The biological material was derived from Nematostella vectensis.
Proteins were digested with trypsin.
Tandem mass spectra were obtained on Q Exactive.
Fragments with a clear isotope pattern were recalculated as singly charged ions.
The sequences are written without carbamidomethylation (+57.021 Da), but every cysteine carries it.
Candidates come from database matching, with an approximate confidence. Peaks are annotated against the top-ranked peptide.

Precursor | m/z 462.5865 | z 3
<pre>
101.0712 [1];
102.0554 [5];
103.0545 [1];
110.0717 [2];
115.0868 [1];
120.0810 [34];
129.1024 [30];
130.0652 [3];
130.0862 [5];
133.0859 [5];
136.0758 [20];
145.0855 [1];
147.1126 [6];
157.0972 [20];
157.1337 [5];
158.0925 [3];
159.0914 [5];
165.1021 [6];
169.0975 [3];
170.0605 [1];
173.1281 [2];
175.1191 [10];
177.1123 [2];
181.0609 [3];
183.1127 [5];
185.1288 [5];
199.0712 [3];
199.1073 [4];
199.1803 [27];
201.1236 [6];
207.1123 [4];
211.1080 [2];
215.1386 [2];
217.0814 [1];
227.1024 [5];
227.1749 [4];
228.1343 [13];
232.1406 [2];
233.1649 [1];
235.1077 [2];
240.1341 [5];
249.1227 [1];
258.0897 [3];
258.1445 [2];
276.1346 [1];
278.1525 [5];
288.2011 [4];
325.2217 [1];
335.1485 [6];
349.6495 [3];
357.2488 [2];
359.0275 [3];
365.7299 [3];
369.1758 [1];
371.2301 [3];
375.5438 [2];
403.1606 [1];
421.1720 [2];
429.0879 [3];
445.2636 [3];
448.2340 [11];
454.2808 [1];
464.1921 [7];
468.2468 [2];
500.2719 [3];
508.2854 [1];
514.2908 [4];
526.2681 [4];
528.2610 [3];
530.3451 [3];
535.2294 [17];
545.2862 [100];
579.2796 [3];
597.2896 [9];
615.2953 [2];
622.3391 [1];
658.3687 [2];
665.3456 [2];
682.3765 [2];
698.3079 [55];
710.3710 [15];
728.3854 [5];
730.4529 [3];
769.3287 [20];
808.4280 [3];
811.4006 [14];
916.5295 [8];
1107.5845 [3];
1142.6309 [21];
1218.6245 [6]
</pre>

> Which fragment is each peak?
175.1191 (y1 +R), 288.2011 (y2 +L), 448.2340 (y3 +C), 545.2862 (y4 +P), 658.3687 (y5 +L), 615.2953 (b5), 728.3854 (b6 +L), 158.0925 (y1-NH3), 528.2610 (y4-NH3), 211.1080 (b2-H2O), 468.2468 (b4-H2O), 597.2896 (b5-H2O), 710.3710 (b6-H2O), 102.0554 (a1), 201.1236 (a2), 371.2301 (int KEL), 500.2719 (int EKEL)

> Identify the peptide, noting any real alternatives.
EVEKELLPCLR
How sure: confident, 99%
Other candidates: none close

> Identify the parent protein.
NADP-dependent oxidoreductase domain-containing protein (NEMVEDRAFT_v1g166341, A7S4K0), residues 170 to 180.